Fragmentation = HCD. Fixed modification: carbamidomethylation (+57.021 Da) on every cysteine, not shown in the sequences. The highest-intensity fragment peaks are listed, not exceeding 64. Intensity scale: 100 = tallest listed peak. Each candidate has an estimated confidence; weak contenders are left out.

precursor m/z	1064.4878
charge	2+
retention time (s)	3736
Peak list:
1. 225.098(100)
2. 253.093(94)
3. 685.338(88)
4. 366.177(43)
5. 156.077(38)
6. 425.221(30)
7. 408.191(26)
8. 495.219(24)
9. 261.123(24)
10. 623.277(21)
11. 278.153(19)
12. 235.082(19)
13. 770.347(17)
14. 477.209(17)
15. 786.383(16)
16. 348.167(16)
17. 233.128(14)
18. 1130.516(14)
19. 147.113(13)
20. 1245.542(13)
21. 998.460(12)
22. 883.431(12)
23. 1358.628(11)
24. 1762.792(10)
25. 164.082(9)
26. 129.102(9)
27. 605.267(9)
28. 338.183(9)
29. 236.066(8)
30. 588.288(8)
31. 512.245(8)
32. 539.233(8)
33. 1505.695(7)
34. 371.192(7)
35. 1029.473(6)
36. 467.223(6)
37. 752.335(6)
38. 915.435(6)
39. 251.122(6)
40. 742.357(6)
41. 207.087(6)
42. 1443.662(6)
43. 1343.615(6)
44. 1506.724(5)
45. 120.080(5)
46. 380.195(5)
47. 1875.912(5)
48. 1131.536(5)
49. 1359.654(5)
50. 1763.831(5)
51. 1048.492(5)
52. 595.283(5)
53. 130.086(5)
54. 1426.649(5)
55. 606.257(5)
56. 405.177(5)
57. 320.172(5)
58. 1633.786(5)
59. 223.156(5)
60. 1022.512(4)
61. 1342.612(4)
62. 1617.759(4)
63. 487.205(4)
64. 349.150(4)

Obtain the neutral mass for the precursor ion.
A neutral mass of 2126.961 Da follows from (m/z − 1.00728) × 2.

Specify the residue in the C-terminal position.
Lysine, K.

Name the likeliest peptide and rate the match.
N[+0.9840]HIEQFLDTNETPYFMK
P(correct): 0.99

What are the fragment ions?
imm(F): 120.080
y1-H2O: 129.102
y1-NH3: 130.086
y1: 147.113
a2: 225.098
b2-H2O: 235.082
b2-NH3: 236.066
b2: 253.093
y2-NH3: 261.123
y2: 278.153
a3: 338.183
b3-H2O: 348.167
b3-NH3: 349.150
b3: 366.177
int. IEQ: 371.192
int. HIE: 380.195
int. EQF: 405.177
y3-NH3: 408.191
y3: 425.221
a4: 467.223
b4-H2O: 477.209
b4: 495.219
int. PYFM: 539.233
y4: 588.288
a5: 595.283
b5-H2O: 605.267
b5-NH3: 606.257
b5: 623.277
y5: 685.338
a6: 742.357
b6-H2O: 752.335
b6: 770.347
y6: 786.383
b7: 883.431
y7: 915.435
b8: 998.460
y8: 1029.473
y9: 1130.516
y10: 1245.542
y11: 1358.628
y12: 1505.695
y14: 1762.792

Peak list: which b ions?
b2, b3, b4, b5, b6, b7 and b8.

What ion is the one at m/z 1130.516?
Ion: y9. m/z: 1130.516. Corresponds to the last 9 residues (TNETPYFMK), charge 1+.

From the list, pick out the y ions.
y1, y2, y3, y4, y5, y6, y7, y8, y9, y10, y11, y12 and y14.